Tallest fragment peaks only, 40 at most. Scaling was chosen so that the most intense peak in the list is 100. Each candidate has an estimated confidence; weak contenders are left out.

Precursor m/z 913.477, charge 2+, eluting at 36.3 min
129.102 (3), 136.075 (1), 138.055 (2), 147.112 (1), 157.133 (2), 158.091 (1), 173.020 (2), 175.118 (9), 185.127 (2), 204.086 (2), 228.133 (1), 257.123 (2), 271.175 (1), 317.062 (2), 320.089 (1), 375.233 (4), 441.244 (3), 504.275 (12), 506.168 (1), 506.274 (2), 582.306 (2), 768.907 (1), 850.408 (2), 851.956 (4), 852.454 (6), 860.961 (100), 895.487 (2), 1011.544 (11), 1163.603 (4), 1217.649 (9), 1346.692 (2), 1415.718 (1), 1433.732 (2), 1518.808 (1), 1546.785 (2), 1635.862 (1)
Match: unassigned

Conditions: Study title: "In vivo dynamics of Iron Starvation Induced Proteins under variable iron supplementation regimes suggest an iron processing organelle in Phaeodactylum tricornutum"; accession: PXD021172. The sample material stems from Phaeodactylum tricornutum. Experimental condition: material: cells. The proteins underwent trypsin digestion. Acquired on Q Exactive Plus.